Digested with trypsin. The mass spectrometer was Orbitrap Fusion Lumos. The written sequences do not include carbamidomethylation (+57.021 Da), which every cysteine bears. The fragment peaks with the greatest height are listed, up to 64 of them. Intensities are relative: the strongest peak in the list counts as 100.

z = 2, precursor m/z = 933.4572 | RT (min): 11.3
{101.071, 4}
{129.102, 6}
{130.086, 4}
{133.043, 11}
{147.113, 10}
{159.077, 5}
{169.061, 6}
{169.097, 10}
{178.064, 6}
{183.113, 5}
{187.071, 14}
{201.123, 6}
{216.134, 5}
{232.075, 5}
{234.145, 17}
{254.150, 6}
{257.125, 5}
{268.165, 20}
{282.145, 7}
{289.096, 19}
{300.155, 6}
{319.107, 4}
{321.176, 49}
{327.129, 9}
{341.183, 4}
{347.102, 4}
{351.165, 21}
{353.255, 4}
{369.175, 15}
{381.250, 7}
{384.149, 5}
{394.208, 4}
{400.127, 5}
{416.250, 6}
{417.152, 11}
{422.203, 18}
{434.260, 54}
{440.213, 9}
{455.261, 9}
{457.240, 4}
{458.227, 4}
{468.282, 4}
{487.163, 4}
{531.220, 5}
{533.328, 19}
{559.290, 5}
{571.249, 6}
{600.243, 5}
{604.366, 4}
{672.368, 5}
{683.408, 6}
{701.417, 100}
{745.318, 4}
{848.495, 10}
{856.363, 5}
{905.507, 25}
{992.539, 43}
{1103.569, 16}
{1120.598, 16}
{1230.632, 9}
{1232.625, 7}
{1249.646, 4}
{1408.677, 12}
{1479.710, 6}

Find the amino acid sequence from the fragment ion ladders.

Precursor (2+) at m/z 933.4572: neutral mass 1864.900 Da.

Series: y; read from: C-terminus; start: water plus a proton (19.018):
y1 147.113: +128.095 = K
y2 234.145: +87.032 = S
y3 321.176: +87.031 = S
y4 434.260: +113.084 = L/I
y5 533.328: +99.068 = V
y6 604.366: +71.038 = A
y7 701.417: +97.051 = P
y9 905.507: +204.090 = maybe F + G; order not shown
y10 992.539: +87.032 = S
y11 1120.598: +128.059 = Q
y13 1408.677: +288.079 = maybe C(+57.02) + Q; order not shown
y14 1479.710: +71.033 = A
What remains between the final y ion and the whole peptide (MH+)? 386.20 = unidentified residues

b ladder as read from the N-terminus, with a proton (1.007) as the base:
b 187.071: +186.064 = maybe W, or A + D, or E + G; order not shown
b 300.155: +113.084 = L/I
b 458.227: +158.072 = maybe A + S, or G + T; order not shown

Joining the ladders at b 300.155 and y 1479.710: 87.05 = S

Result: [186.064]LSA[288.079]QS[204.090]PAVLSSK, incomplete where a mass is shown. Any L could be I.

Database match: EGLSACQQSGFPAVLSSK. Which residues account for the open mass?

186.064: EG, 186.064 by calculation
288.079: C[+57.0215]Q, 288.089 by calculation
204.090: GF, 204.090 by calculation
Whole peptide: calculated 1864.899 Da, measured 1864.900.

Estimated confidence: 99%
What each peak is: y1+ (147.113) | y2+ (234.145) | y3+ (321.176) | y4+ (434.260) | y5+ (533.328) | y6+ (604.366) | y7+ (701.417) | y9+ (905.507) | y10+ (992.539) | y11+ (1120.598) | y13+ (1408.677) | y14+ (1479.710) | b2+ (187.071) | b3+ (300.155) | b5+ (458.227) | y1-H2O+ (129.102) | y1-NH3+ (130.086) | y2-H2O+ (216.134) | y4-H2O+ (416.250) | y7-H2O+ (683.408) | y11-NH3+ (1103.569) | b2-H2O+ (169.061) | b3-H2O+ (282.145) | b4-H2O+ (369.175) | b5-H2O+ (440.213) | b6-H2O+ (600.243) | b8-H2O+ (856.363) | a2+ (159.077) | PA internal (169.097) | LS-H2O internal (183.113) | LS internal (201.123) | AC internal (232.075) | QQ internal (257.125) | PAV internal (268.165) | CQ internal (289.096) | SAC internal (319.107) | PAVL internal (381.250) | CQQ internal (417.152) | PAVLS internal (468.282) | immonium Q (101.071) | immonium C(cam) (133.043)